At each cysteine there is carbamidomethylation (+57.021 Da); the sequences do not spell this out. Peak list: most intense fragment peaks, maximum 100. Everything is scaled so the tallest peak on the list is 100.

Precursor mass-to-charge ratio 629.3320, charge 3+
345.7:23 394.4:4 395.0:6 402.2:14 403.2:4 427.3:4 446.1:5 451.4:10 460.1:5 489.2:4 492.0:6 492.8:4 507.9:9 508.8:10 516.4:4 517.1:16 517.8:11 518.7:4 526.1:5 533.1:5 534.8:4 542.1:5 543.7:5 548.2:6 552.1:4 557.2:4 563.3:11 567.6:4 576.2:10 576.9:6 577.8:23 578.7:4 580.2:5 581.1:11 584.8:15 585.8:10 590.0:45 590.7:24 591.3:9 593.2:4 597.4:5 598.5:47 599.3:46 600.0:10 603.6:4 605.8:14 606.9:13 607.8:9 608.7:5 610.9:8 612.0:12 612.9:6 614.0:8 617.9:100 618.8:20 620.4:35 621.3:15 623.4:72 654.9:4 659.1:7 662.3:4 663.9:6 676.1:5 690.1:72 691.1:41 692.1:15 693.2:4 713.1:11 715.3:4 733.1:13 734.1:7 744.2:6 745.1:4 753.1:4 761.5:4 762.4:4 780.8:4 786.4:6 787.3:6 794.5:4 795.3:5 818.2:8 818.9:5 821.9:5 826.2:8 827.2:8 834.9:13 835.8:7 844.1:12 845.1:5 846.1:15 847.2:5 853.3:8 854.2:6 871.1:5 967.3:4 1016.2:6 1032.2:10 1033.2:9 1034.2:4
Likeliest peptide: QALHLLQDNYPEFVAK
Est. probability: 99%
Alternative assignments: none
Modifications: none | Formula: C87H132N22O25 | Calculated mass: 1884.9734 Da | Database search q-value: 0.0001 | Neutral mass: 1884.974 Da
Fragment matches: 623.4 = precursor-18^3+; 690.1 = y_6; 598.5 = b_10^2+; 590.0 = b_10-18^2+; 691.1 = y_6 M+1; 345.7 = y_6^2+; 605.8 = y_10^2+; 834.9 = b_14^2+ or y_14-18^2+; 844.1 = y_14^2+; 517.8 = b_9^2+; 563.3 = b_5; 576.2 = y_5-17; 451.4 = b_8-18^2+; 853.3 = y_7; 854.2 = y_7 M+1

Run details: Enzyme: trypsin. Ions fragmented via CID. Fragment tolerance: 0.5 m/z.